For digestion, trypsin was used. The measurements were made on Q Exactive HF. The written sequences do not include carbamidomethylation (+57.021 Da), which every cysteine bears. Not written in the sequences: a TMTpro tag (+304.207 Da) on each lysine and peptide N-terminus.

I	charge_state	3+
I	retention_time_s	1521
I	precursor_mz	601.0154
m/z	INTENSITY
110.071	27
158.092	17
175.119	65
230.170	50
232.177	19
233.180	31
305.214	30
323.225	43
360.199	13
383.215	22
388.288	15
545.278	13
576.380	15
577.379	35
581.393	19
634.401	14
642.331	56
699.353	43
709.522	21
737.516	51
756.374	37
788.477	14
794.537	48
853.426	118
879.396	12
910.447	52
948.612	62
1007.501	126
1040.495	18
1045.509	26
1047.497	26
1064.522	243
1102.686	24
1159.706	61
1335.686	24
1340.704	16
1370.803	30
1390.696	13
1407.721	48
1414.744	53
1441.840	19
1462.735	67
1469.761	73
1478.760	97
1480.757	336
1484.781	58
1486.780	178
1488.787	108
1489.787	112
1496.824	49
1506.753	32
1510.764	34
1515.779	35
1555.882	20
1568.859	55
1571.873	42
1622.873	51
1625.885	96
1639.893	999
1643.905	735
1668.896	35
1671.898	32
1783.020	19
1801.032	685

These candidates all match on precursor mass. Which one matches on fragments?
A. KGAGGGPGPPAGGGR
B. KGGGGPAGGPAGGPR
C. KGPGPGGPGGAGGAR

Choice C (KGPGPGGPGGAGGAR).

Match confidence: 99%
Peaks accounted for:
175.119 y1 +R
360.199 y4 +GGA
545.278 y7 +GGA
642.331 y8 +P
699.353 y9 +G
756.374 y10 +G
853.426 y11 +P
910.447 y12 +G
1007.501 y13 +P
1064.522 y14 +G
737.516 b1 +K
794.537 b2 +G
948.612 b4 +PG
1102.686 b6 +PG
1159.706 b7 +G
1370.803 b10 +PGG
1441.840 b11 +A
1555.882 b13 +GG
158.092 y1-NH3
1047.497 y14-NH3
709.522 a1
1801.032 parent
305.214 tag ion